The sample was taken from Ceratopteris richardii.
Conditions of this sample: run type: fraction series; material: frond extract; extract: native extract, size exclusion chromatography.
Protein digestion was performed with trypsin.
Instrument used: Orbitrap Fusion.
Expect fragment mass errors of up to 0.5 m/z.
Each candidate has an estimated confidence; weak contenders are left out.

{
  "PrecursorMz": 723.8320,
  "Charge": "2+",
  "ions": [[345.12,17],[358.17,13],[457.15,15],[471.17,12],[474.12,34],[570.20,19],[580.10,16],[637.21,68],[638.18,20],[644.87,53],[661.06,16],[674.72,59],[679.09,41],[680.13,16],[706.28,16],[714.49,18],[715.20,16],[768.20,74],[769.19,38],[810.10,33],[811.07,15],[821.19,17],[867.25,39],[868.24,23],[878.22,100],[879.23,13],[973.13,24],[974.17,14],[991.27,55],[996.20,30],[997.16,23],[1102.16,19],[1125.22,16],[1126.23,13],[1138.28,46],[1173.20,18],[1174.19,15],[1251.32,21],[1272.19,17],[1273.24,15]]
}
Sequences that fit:
- SAYEEVMYEAVR (high, 99%)
Calculated mass: 1445.6497 Da
Precursor error: -0.2 ppm
Matched intensity: 66%
Backbone bonds with an ion: 10 of 11
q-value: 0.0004
Labelled peaks: 768.20 [y6] | 637.21 [y5] | 644.87 [y10²⁺] | 679.09 [b6] | 867.25 [y7] | 769.19 [y6 M+1] | 474.12 [y4] | 810.10 [b7] | 996.20 [y8] | 973.13 [b8] | 997.16 [y8 M+1] | 868.24 [y7 M+1] | 638.18 [y5 M+1] | 1102.16 [b9] | 714.49 [precursor-H2O²⁺] | 1173.20 [b10] | 1272.19 [b11] | 345.12 [y3] | 680.13 [b6 M+1] | 661.06 [b6-H2O] | 1125.22 [y9] | 580.10 [b5] | 1174.19 [b10 M+1] | 457.15 [y4-NH3] | 811.07 [b7 M+1] | 1273.24 [b11 M+1] | 974.17 [b8 M+1] | 1126.23 [y9 M+1]